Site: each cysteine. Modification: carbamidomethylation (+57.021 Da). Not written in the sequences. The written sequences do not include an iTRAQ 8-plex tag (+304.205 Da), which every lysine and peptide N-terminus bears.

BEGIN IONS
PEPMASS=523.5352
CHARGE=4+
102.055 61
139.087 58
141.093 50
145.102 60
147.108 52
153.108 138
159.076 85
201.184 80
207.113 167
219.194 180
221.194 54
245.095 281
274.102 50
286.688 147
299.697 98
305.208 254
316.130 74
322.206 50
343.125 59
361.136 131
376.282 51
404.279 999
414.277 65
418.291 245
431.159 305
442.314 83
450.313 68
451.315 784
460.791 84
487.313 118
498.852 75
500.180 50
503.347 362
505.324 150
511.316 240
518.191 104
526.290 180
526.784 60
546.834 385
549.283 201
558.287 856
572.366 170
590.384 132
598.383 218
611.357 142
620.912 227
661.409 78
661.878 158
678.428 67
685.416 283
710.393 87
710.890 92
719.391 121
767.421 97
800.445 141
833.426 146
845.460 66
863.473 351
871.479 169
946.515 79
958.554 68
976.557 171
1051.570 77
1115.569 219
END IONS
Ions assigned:
int. SA 159.076
int. PM[Oxidation] 245.095
int. ASD 274.102
y2^2 299.697
int. PM[Oxidation]A 316.130
int. SASD 361.136
a1 376.282
b1 404.279
int. PM[Oxidation]AD 431.159
y1 451.315
b2 503.347
int. PM[Oxidation]ADS 518.191
y7-CH4SO^2 526.290
y7-H2O^2 549.283
y7^2 558.287
b3-H2O 572.366
b3 590.384
y2 598.383
b4 661.409
y3 685.416
y4 800.445
b6-H2O 845.460
b6 863.473
y5 871.479
b7-H2O 958.554
b7 976.557
y7-CH4SO 1051.570
y7 1115.569
Assignment: VVSASDIPM[Oxidation]ADSFK
Confidence: 99%
Mods: oxidation on M9
Formula: C78[13C]14H151N21[15N]2O29S
Measured neutral mass: 2090.112 Da
Order taken from the database: S5-D6, P8-M9

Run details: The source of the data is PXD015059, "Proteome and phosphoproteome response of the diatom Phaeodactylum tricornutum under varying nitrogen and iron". Organism of origin: Phaeodactylum tricornutum. Sample conditions: material: cells. The digest was prepared with trypsin. MS/MS acquired on LTQ Orbitrap Velos.